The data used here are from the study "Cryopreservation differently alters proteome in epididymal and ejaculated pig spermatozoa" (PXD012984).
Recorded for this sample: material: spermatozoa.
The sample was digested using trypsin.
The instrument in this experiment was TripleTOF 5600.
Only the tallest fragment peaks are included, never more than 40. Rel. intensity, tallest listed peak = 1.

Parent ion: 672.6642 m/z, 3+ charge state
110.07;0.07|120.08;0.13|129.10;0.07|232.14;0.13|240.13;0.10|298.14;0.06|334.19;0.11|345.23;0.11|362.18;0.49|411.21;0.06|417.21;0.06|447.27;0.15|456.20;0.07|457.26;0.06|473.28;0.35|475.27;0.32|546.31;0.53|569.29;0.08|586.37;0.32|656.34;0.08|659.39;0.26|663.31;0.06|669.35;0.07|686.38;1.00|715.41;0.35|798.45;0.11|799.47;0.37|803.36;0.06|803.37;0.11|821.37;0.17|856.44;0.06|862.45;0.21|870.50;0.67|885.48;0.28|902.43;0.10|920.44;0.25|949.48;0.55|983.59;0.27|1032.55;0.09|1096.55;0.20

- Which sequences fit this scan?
  EKTDISM(ox)VFSM(ox)ELQLGR
P(correct): 0.99

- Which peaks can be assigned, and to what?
  232.14: y2 | 345.23: y3 | 473.28: y4 | 586.37: y5 | 715.41: y6 | 862.45: y7 | 949.48: y8 | 1096.55: y9 | 821.37: b7 | 920.44: b8 | 798.45: y7-CH4SO | 885.48: y8-CH4SO | 1032.55: y9-CH4SO | 663.31: y11-NH3(2+) | 240.13: b2-H2O | 569.29: b5-H2O | 803.36: b7-H2O | 856.44: b8-CH4SO | 902.43: b8-H2O | 120.08: imm. F

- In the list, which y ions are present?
  y2, y3, y4, y5, y6, y7, y8 and y9.

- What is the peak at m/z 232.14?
  It is y2 at m/z 232.14: the last 2 residues (GR), charge 1+.

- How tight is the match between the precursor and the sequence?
  Theory gives m/z 672.6641; the error is then +0.2 ppm.